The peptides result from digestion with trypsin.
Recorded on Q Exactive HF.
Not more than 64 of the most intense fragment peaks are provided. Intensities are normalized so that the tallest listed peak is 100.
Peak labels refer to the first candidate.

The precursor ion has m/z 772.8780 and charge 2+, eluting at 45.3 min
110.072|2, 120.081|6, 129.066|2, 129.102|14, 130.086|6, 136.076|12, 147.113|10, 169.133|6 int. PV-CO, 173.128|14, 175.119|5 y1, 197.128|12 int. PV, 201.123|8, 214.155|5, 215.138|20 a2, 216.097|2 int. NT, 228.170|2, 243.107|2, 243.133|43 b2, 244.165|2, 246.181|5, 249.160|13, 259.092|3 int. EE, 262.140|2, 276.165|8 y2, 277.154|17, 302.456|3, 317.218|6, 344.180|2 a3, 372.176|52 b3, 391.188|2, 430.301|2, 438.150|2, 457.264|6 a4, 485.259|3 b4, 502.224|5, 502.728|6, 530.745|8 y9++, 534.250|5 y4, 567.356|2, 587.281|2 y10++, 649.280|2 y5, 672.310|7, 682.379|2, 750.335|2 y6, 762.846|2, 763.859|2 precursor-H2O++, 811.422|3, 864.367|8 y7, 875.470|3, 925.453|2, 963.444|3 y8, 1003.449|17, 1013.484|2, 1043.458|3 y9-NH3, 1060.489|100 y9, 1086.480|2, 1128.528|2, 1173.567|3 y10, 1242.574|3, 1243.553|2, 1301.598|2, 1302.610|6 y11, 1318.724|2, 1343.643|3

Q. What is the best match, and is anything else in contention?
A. LEEIPVNTDEETR
Confidence: 99%
Competing matches: nothing close